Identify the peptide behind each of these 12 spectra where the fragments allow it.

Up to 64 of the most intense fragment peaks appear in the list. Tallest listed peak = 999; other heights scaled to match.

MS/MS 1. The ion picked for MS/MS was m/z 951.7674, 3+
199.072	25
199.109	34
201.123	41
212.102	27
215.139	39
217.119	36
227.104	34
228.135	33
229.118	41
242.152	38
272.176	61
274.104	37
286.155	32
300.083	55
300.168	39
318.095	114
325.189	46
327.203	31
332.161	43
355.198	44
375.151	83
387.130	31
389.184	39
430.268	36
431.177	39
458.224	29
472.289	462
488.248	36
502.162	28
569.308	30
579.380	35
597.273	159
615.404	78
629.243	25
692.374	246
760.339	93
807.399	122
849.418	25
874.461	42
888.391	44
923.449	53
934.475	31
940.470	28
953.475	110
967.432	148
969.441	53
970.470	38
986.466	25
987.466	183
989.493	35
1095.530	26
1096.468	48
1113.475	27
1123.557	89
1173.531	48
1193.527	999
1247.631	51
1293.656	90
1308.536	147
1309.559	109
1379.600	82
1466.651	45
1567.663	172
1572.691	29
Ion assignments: 472.289 (y4); 692.374 (y6 +GY); 807.399 (y7 +D); 967.432 (y8 +C[+57.0215]); 1096.468 (y9 +E); 1193.527 (y10 +P); 597.273 (y10²⁺); 1308.536 (y11 +D); 1379.600 (y12 +A); 1567.663 (y14 +TS); 318.095 (b3 +DSD); 431.177 (b4 +L); 760.339 (b7 +SEL); 888.391 (b8 +Q); 987.466 (b9 +V); 1173.531 (b10 +W); 228.135 (y4-NH3²⁺); 1095.530 (y19-NH3²⁺); 300.083 (b3-H2O); 629.243 (b6-H2O); 969.441 (b9-H2O); 199.109 (int(PE-CO)); 201.123 (int(LS)); 215.139 (int(IT)); 227.104 (int(PE)); 229.118 (int(DL)); 242.152 (int(LQ)); 272.176 (int(WI-CO)); 274.104 (int(SAD)); 286.155 (int(VW)); 300.168 (int(WI)); 375.151 (int(TSAD)); 458.224 (int(SELQ)); 488.248 (int(WITS)); 502.162 (int(DPEC[+57.0215]))
Potential peptides:
- DSDLSELQVWITSADPEC[+57.0215]DGYPSLR (almost certain, 99%)
Theoretical neutral mass: 2852.2811 Da; Bond coverage: 15 of 24; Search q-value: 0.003; Source protein: Beta-hexosaminidase (hexb, A0A8M2BJ34)

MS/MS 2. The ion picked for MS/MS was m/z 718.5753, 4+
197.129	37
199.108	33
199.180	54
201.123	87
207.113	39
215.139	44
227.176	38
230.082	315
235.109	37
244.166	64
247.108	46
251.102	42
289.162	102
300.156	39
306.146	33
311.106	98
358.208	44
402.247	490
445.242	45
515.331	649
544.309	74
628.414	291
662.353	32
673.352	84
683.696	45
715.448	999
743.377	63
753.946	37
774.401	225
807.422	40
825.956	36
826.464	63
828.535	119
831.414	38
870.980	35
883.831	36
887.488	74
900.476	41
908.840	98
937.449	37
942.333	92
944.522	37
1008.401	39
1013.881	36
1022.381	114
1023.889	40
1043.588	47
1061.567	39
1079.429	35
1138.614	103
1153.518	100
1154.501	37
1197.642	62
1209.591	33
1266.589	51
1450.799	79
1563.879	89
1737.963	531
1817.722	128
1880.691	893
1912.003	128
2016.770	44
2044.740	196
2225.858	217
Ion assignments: 289.162 (y2 +NR); 402.247 (y3 +L); 515.331 (y4 +I); 628.414 (y5 +L); 715.448 (y6 +S); 828.535 (y7 +L); 1880.691 (b15); 1022.381 (b16²⁺ +Y); 1013.881 (b16-NH3²⁺); 2225.858 (b18-H2O); 199.180 (int(LI-CO)); 201.123 (int(LS)); 227.176 (int(LI))
Potential peptides:
- C[+39.9949]C[+57.0215]TKPESERM[+15.9949]PC[+57.0215]TEDYLSLILNR (less likely, 30%)

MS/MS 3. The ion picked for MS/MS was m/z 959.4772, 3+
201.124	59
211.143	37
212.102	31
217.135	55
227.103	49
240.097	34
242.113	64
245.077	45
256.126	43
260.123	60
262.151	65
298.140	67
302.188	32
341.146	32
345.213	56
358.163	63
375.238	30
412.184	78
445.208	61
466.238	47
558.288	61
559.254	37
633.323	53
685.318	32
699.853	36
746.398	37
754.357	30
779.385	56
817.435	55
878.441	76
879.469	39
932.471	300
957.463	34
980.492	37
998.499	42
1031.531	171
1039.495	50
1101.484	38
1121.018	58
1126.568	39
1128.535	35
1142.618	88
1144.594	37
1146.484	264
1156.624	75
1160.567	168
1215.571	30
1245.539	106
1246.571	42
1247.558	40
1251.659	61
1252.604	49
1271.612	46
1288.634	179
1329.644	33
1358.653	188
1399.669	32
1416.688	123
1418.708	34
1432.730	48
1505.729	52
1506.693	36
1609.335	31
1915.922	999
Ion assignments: 262.151 (y2 +SR); 375.238 (y3 +L); 633.323 (y5 +EE); 746.398 (y6 +L); 817.435 (y7 +A); 932.471 (y8 +D); 1031.531 (y9 +V); 1160.567 (y10 +E); 1288.634 (y11 +Q); 1416.688 (y12 +Q); 1271.612 (y11-NH3); 1399.669 (y12-NH3); 699.853 (y12-H2O²⁺); 685.318 (b8-H2O); 1128.535 (b12-H2O); 1215.571 (b13-H2O); 242.113 (int(PSG))
Potential peptides:
- SVTSSPSGSENLSLIQQEVDALEELSR via the M+1 peak (highly likely, 85%)
Theoretical neutral mass: 2874.4094 Da; Bond coverage: 10 of 26; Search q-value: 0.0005; Source protein: Golgi pH regulator (si:ch73-390b10.2, A0AC58GFS5)

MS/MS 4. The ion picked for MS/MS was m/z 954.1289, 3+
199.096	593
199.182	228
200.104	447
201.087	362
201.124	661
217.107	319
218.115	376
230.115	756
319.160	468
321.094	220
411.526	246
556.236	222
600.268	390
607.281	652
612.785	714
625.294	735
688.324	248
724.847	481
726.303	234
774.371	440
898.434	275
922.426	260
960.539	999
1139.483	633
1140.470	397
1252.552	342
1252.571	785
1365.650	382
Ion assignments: 218.115 (y2 +QA); 319.160 (y3 +T); 201.087 (b2 +AE); 625.294 (b6); 922.426 (b9 +PEA); 1139.483 (b11 +C[+57.0215]G); 1252.571 (b12 +I); 1365.650 (b13 +I); 200.104 (y2-H2O); 607.281 (b6-H2O); 724.847 (b14-H2O²⁺); 774.371 (b15-H2O²⁺); 201.124 (int(SL)); 230.115 (int(QT))
Potential peptides:
- AEHSSLPEAC[+57.0215]GIITVLEEFLSEQTQA via the M+1 peak (about even, 45%)
- AEHSSLPEAC[+57.0215]GILTVLEEFLSEQTQA via the M+1 peak (about even, 45%)

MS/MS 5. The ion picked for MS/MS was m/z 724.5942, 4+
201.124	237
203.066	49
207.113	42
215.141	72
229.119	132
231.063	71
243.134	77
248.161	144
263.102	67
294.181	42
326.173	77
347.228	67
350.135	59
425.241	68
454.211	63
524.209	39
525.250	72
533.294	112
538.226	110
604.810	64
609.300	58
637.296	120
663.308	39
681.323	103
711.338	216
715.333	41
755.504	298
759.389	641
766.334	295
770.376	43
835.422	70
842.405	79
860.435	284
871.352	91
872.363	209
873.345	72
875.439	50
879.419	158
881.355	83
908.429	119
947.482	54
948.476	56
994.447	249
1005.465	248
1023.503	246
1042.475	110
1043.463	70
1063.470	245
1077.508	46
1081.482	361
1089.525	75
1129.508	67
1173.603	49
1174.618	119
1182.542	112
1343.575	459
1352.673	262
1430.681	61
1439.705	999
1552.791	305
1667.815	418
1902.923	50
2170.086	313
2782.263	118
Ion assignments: 248.161 (y2 +TK); 347.228 (y3 +V); 533.294 (y5 +GE); 759.389 (y7 +PE); 860.435 (y8 +T); 1023.503 (y9 +Y); 604.810 (y10²⁺ +K[+57.0215]); 1352.673 (y12 +GS); 1439.705 (y13 +S); 1552.791 (y14 +I); 1667.815 (y15 +D); 2782.263 (y25); 229.119 (b2 +ID); 538.226 (b5 +GDH); 637.296 (b6 +V); 766.334 (b7 +E); 879.419 (b8 +L); 994.447 (b9 +D); 1081.482 (b10 +S); 1343.575 (b12 +FD); 1063.470 (b10-H2O); 201.124 (a2); 609.300 (a6); 203.066 (int(DS)); 215.141 (int(EL-CO)); 243.134 (int(EL)); 263.102 (int(FD)); 350.135 (int(DSF))
Potential peptides:
- IDGDHVELDSFDISGSK[+57.0215]YTPEGEVTK (more likely than not, 75%)

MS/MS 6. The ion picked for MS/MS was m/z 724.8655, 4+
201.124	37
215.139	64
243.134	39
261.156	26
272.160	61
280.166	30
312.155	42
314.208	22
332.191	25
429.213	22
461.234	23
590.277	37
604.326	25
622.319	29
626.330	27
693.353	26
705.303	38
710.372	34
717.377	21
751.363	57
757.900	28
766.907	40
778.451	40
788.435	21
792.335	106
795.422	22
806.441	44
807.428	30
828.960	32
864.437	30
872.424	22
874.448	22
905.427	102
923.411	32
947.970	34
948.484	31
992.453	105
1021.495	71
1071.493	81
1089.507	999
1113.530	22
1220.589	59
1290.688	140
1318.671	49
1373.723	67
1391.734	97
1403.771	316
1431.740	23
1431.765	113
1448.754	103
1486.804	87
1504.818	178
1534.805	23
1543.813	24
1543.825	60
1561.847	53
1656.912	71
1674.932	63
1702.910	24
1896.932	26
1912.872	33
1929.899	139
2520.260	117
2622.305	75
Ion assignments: 261.156 (y2 +NK); 332.191 (y3 +A); 461.234 (y4 +E); 590.277 (y5 +E); 705.303 (y6 +D); 792.335 (y7 +S); 905.427 (y8 +L); 992.453 (y9 +S); 1089.507 (y10 +P); 272.160 (b3 +VAT); 1071.493 (y10-H2O); 622.319 (b6-H2O)
Potential peptides:
- VATPVD[+57.0215]WKPGQEVMVIPSLSDEEANK (less likely, 10%)
- [+57.0215]-VATPVDWKPGQEVMVIPSLSDEEANK (less likely, 10%)
- VATPVDWK[+57.0215]PGQEVMVIPSLSDEEANK (less likely, 10%)

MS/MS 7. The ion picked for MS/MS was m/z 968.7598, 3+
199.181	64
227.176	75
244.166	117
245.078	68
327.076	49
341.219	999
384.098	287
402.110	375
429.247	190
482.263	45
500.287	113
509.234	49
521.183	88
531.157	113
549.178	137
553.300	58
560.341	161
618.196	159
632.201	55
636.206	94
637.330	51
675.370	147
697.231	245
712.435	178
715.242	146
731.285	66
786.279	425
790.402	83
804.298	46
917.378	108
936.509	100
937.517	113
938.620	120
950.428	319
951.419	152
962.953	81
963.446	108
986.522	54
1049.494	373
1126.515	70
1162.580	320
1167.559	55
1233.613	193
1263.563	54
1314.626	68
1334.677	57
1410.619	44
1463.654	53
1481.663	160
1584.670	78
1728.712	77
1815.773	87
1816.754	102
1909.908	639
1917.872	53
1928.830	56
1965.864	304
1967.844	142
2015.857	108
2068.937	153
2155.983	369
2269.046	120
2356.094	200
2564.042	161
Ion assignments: 244.166 (y2 +PK); 341.219 (y3 +P); 553.300 (y5 +PD); 986.522 (y9); 1463.654 (y13); 962.953 (y17²⁺); 2068.937 (y19 +GS); 2155.983 (y20 +S); 2269.046 (y21 +L); 2356.094 (y22 +S); 402.110 (b4); 549.178 (b5 +F); 636.206 (b6 +S); 2564.042 (b24); 1126.515 (y21-NH3²⁺); 327.076 (b3-H2O); 384.098 (b4-H2O); 531.157 (b5-H2O); 618.196 (b6-H2O); 731.285 (b7-H2O); 521.183 (a5); 963.446 (y17²⁺ M+1)
Potential peptides:
- C[+57.0215]N[-17.0265]SGFSLSGSPNLHC[+57.0215]SDDGTFKPDPPK (about even, 40%)

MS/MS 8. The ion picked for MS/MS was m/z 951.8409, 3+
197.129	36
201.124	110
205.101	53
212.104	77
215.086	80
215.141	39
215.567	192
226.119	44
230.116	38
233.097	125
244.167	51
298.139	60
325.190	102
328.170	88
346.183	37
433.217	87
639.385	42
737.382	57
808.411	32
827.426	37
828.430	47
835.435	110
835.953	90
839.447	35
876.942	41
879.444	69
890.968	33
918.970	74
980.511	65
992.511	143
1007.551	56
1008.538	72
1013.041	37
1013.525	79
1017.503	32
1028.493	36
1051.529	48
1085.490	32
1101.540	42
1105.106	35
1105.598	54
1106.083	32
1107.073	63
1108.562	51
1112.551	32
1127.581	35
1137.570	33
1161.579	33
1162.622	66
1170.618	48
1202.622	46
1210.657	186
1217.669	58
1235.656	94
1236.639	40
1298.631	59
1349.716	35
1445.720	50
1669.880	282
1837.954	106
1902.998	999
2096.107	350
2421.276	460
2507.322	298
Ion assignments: 639.385 (y5); 1669.880 (y13); 835.435 (y13²⁺); 1013.041 (y16²⁺ +NLQ); 2096.107 (y17 +A); 1105.106 (y18²⁺ +L); 1210.657 (y20²⁺ +PN); 2507.322 (y21 +S); 233.097 (b2 +MT); 346.183 (b3 +I); 433.217 (b4 +S); 828.430 (b8); 737.382 (y6-NH3); 890.968 (y14-NH3²⁺); 215.086 (b2-H2O); 328.170 (b3-H2O); 205.101 (a2); 298.139 (int(PEA)); 325.190 (int(PNL)); 1105.598 (y18²⁺ M+1)
Potential peptides:
- MTISPNLANLQPEALWYRDEHLLK via the M+1 peak (highly likely, 90%)
Theoretical neutral mass: 2851.4691 Da; Bond coverage: 8 of 23; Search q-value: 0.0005; Source protein: Myomesin-2 isoform X1 (myom2b, A0AC58H3X5)

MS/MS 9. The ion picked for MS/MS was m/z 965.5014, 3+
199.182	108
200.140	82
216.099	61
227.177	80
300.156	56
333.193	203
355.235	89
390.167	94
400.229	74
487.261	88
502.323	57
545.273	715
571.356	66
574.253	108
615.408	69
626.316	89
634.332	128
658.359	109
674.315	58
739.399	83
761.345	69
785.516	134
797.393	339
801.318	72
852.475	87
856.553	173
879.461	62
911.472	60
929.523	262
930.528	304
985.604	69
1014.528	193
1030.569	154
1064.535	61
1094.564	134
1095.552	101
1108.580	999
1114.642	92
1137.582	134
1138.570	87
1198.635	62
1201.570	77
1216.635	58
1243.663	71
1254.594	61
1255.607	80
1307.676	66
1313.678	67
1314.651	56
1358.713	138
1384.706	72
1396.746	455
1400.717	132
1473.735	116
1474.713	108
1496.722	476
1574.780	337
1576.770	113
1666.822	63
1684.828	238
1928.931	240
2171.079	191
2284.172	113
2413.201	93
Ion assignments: 333.193 (y2 +WK); 545.273 (y4 +PD); 658.359 (y5 +I); 1014.528 (y8 +NEL); 1198.635 (y10 +AL); 1396.746 (y12 +PT); 879.461 (b9); 1094.564 (b12 +SGA); 1254.594 (b13 +C[+57.0215]); 1496.722 (b15 +LE); 797.393 (b16²⁺ +P); 216.099 (y3-NH3²⁺); 626.316 (int(PTALNE)); 1255.607 (b13 M+1)
Potential peptides:
- ASQIGAHTLSGAC[+57.0215]LEPTALNELIPDWK via the M+2 peak (highly likely, 90%)
Theoretical neutral mass: 2891.4487 Da; Bond coverage: 10 of 26; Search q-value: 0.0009; Source protein: Electron transfer flavoprotein-ubiquinone oxidoreductase (etfdh, Q66I16)

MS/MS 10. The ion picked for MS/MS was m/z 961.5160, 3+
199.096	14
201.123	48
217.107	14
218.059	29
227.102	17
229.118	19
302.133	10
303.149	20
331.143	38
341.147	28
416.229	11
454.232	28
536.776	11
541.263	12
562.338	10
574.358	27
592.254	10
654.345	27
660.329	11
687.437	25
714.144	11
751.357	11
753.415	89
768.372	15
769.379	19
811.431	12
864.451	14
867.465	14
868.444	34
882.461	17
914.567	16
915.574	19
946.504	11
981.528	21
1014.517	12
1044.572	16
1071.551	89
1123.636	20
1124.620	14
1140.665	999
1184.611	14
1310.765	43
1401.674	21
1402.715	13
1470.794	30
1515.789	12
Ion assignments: 574.358 (y5); 687.437 (y6 +I); 914.567 (y8 +NL); 1140.665 (y10 +PE); 1310.765 (y12 +GI); 1470.794 (y13 +C[+57.0215]); 229.118 (b2 +DI); 769.379 (b8); 882.461 (b9 +L); 981.528 (b10 +V); 1123.636 (y10-NH3); 751.357 (b8-H2O); 864.451 (b9-H2O); 201.123 (a2); 218.059 (int(C[+57.0215]G)); 227.102 (int(PE)); 331.143 (int(GLC[+57.0215])); 341.147 (int(PEN)); 454.232 (int(IPEN)); 541.263 (int(PN[+0.9840]GATV))
Potential peptides:
- DIPN[+0.9840]GATVLVGGFGLC[+57.0215]GIPENLINSLLK (more likely than not, 80%)

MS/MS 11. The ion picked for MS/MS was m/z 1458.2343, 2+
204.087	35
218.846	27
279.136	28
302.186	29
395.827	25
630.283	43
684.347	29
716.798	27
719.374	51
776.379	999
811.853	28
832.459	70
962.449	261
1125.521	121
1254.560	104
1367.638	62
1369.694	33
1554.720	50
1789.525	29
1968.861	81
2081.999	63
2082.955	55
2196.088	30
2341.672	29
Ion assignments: 776.379 (y7); 962.449 (y8 +W); 1125.521 (y9 +Y); 1254.560 (y10 +E); 1367.638 (y11 +I); 1968.861 (y16); 2081.999 (y17 +L); 719.374 (b7); 832.459 (b8 +I)
Potential peptides:
- LGGSLQYILGEQTWIEYWPTSQESK via the M+2 peak (highly likely, 85%)
Theoretical neutral mass: 2912.4232 Da; Bond coverage: 8 of 24; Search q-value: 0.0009; Source protein: Complement C3a.1 precursor (c3a.1, A0A8M1P7C1)

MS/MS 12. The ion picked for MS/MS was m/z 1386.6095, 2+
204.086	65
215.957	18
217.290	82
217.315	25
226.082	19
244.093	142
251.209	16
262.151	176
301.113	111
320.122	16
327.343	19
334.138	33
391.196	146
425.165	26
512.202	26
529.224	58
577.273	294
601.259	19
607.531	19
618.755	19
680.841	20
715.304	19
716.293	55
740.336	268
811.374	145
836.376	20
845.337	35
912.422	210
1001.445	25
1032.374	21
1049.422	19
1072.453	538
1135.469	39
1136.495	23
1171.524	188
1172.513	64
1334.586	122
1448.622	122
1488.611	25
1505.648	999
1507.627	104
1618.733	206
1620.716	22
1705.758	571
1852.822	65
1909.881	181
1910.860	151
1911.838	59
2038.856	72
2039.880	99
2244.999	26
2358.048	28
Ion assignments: 262.151 (y2 +SR); 391.196 (y3 +E); 577.273 (y4 +W); 740.336 (y5 +Y); 811.374 (y6 +A); 912.422 (y7 +T); 1072.453 (y8 +C[+57.0215]); 1171.524 (y9 +V); 1334.586 (y10 +Y); 1448.622 (y11 +N); 1505.648 (y12 +G); 1618.733 (y13 +I); 1705.758 (y14 +S); 1852.822 (y15 +F); 244.093 (b2 +NE); 301.113 (b3 +G); 529.224 (b5 +LD); 1488.611 (y12-NH3); 226.082 (b2-H2O); 512.202 (b5-NH3); 715.304 (b7-H2O); 716.293 (b7-NH3); 845.337 (b8-NH3); 1049.422 (b10-NH3); 1135.469 (b11-H2O); 320.122 (int(DGF)); 334.138 (int(GFE))
Potential peptides:
- NEGLDGFEGFSIGNYVC[+57.0215]TAYWESR via the M+1 peak (almost certain, 99%)
Theoretical neutral mass: 2770.1969 Da; Bond coverage: 17 of 23; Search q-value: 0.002; Source protein: lysozyme (lyz, Q90YS5)

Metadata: This sample is of Danio rerio origin. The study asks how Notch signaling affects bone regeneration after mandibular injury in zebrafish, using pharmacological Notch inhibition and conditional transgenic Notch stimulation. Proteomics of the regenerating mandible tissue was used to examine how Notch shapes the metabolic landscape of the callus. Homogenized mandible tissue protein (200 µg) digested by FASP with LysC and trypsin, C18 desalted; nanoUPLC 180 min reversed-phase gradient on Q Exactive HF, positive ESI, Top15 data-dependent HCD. Proteolytic enzyme: trypsin. Spectra from Q Exactive HF. These are deconvoluted peaks, so an ion of higher charge, the precursor included, can appear at its 1+ m/z.